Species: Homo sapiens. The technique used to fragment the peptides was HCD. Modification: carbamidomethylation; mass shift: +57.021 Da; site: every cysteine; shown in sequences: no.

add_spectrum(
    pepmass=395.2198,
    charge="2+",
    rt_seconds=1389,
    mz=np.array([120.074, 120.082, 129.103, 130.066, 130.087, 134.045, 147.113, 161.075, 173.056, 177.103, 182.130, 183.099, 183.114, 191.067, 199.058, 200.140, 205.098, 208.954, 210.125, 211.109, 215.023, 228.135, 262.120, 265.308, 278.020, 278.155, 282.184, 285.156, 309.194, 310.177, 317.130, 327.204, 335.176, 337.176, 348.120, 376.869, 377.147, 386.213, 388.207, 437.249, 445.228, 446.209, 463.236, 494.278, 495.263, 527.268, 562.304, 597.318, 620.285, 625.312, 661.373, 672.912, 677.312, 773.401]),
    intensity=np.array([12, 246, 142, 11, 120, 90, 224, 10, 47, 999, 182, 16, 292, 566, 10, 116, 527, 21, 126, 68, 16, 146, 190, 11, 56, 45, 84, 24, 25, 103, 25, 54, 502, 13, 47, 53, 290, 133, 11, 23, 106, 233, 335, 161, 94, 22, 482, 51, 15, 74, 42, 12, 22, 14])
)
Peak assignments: 147.113 [y1 +K], 278.155 [y2 +M], 335.176 [y3 +G], 463.236 [y4 +Q], 562.304 [y5 +V], 661.373 [y6 +V], 228.135 [b2 +QV], 327.204 [b3 +V], 129.103 [y1-H2O], 130.087 [y1-NH3], 445.228 [y4-H2O], 446.209 [y4-NH3], 210.125 [b2-H2O], 211.109 [b2-NH3], 309.194 [b3-H2O], 310.177 [b3-NH3], 437.249 [b4-H2O], 494.278 [b5-H2O], 495.263 [b5-NH3], 625.312 [b6-H2O], 200.140 [a2], 386.213 [prec-H2O++], 285.156 [internal VQG], 317.130 [internal QGM]
Sequence: QVVQGMK
Posterior probability: 0.99
Competing matches: none in contention
Formula: C33H60N10O10S | Mass error: +4.5 ppm | Bond coverage: 6 of 6 | Source protein: Thioredoxin domain-containing protein 12 (TXNDC12, O95881) | Organism: Homo sapiens | Stretches of unproven order: none